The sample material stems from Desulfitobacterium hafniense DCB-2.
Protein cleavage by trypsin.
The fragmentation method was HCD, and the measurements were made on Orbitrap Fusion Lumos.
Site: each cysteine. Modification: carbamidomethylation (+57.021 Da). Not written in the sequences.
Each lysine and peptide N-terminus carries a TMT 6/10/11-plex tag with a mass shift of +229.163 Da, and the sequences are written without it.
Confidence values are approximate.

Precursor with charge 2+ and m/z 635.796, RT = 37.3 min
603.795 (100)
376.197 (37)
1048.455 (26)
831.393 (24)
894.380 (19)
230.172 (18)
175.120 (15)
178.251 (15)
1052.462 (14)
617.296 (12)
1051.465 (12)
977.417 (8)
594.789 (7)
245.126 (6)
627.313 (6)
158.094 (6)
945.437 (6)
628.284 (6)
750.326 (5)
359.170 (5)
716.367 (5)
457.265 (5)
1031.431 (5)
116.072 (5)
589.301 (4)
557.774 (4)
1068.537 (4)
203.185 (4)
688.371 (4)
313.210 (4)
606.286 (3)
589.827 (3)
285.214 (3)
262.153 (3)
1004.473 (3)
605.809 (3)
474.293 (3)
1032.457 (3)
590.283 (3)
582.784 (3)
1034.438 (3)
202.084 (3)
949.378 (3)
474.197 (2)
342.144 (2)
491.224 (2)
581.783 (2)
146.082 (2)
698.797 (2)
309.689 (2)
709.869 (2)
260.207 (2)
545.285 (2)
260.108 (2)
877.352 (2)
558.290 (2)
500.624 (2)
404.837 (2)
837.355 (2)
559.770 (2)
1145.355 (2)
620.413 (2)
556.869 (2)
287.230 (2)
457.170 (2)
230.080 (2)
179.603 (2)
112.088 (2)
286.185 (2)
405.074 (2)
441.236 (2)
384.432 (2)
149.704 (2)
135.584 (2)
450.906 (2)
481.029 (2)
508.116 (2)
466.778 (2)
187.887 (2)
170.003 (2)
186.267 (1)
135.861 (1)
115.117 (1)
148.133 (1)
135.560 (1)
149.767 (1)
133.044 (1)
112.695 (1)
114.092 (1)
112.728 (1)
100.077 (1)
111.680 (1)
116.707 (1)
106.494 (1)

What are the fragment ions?
175.120: y1 +R, 262.153: y2 +S, 376.197: y3 +N, 491.224: y4 +D, 750.326: y6 +CV, 837.355: y7 +S, 894.380: y8 +G, 158.094: y1-NH3, 245.126: y2-NH3, 359.170: y3-NH3, 474.197: y4-NH3, 877.352: y8-NH3, 457.265: b3-CH4SO, 617.296: b4-CH4SO, 716.367: b5-CH4SO, 831.393: b6-CH4SO, 945.437: b7-CH4SO, 603.795: parent-CH4SO++, 112.088: imm(R-NH3), 133.044: imm(C(cam)), 230.172: intact tag

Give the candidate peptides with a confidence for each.
1) M[+15.9949]GSCVDNSR (99%)

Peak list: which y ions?
y1, y2, y3, y4, y6, y7 and y8.

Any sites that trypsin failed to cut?
No.

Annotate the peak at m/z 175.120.
The ion y1 accounts for m/z 175.120: the last residue (R), charge 1+.